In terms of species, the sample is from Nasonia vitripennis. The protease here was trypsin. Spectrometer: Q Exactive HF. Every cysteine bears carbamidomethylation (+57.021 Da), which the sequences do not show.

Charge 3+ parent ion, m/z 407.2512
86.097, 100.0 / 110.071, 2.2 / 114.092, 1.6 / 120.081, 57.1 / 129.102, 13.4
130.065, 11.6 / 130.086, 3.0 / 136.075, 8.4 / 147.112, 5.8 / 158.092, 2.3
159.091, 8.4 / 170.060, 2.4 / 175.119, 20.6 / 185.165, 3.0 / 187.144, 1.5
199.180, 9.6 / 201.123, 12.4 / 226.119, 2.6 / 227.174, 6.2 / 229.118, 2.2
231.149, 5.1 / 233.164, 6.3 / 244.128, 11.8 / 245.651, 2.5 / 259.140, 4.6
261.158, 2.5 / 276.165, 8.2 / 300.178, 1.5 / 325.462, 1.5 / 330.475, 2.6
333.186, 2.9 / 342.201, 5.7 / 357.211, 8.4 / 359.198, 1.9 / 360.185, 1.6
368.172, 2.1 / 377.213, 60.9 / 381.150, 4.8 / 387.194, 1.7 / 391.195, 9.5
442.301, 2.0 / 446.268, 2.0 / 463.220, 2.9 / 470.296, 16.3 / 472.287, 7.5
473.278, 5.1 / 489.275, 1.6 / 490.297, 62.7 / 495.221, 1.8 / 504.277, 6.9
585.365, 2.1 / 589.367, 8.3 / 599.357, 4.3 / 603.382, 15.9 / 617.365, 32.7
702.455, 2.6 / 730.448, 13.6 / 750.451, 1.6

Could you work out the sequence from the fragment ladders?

The precursor is at m/z 407.2512, its charge is 3+, and its neutral mass is 1218.732 Da.

y ladder, read from the C-terminal end, beginning with water plus a proton (19.018):
y1 175.119: +156.101 = R
y2 276.165: +101.046 = T
y3 377.213: +101.048 = T
y4 490.297: +113.084 = L/I
y5 603.382: +113.085 = L/I
y6 750.451: +147.069 = F
Gap between the last y ion and the whole peptide (MH+): 469.29 = residues not identified by this step

In the b series, reading runs from the N-terminus and begins at a proton (1.007):
b2 244.128: +243.121 = perhaps D + K, or G + W, or R + S (order unknown)
b3 357.211: +113.083 = L/I
b4 470.296: +113.085 = L/I
b5 617.365: +147.069 = F
b6 730.448: +113.083 = L/I

So far the sequence reads [243.121]LLFLLTTR, with masses in place of the unread parts. L is written for L/I.

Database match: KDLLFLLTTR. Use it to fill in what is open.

The gap of 243.121 is KD, calculated 243.122.
Whole peptide: calculated 1218.734 Da, measured 1218.732.

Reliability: firm, 99%
What each peak is:
- 86.097: immonium L/I
- 120.081: immonium F
- 158.092: y_1-NH3
- 175.119: y_1
- 199.180: LL-CO internal
- 201.123: DL-CO internal
- 226.119: b_2-H2O
- 227.174: LL internal
- 229.118: DL internal
- 233.164: LF-CO internal
- 244.128: b_2
- 245.651: y_4++
- 259.140: y_2-NH3
- 261.158: LF internal
- 276.165: y_2
- 300.178: b_5-H2O++
- 342.201: DLL internal
- 357.211: b_3
- 359.198: y_3-H2O
- 360.185: y_3-NH3
- 377.213: y_3
- 442.301: a_4
- 470.296: b_4
- 472.287: y_4-H2O
- 490.297: y_4
- 585.365: y_5-H2O
- 589.367: a_5
- 599.357: b_5-H2O
- 603.382: y_5
- 617.365: b_5
- 702.455: a_6
- 730.448: b_6
- 750.451: y_6